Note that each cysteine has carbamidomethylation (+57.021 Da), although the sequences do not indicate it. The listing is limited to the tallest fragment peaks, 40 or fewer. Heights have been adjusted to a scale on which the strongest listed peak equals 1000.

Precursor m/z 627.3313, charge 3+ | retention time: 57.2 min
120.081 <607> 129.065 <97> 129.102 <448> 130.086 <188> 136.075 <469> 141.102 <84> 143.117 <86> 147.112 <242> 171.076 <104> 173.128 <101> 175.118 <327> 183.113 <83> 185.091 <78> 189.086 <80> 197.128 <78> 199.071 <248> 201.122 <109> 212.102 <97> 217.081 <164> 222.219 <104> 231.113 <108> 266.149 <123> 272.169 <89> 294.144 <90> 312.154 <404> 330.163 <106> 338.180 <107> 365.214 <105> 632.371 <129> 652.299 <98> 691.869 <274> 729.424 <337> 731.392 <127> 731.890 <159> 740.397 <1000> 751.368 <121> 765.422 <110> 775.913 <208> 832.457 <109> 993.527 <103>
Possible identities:
1) ESLAPPGRDEVPSSLLGR: probable
PTMs: none; Theoretical neutral mass: 1878.9799 Da; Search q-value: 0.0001; Protein match: Glucocorticoid receptor (Nr3c1, P06537); Protein's organism: Mus musculus; Precursor neutral mass: 1878.972 Da; Residues whose order the peaks leave open: E1-S2, P6-V11, S13-G17
Fragment ions:
740.397: y14^2
312.154: b3-H2O
729.424: y7
175.118: y1
691.869: y13^2
199.071: b2-H2O
775.913: y15^2
217.081: b2
731.890: y14-NH3^2
632.371: y6
731.392: y14-H2O^2
266.149: int. APP
201.122: int. SL
832.457: y16^2
330.163: b3
365.214: y7^2
173.128: int. SL-CO
652.299: int. PPGRDE
183.113: int. SL-H2O
189.086: a2
197.128: int. VP
185.091: int. PS

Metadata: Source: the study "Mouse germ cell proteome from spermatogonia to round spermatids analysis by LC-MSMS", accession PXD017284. The analysed material came from Mus musculus. Sample details: material: male germ cells; fraction: fraction 2. Cleaved with trypsin. MS instrument: Q Exactive HF | fragmentation: HCD.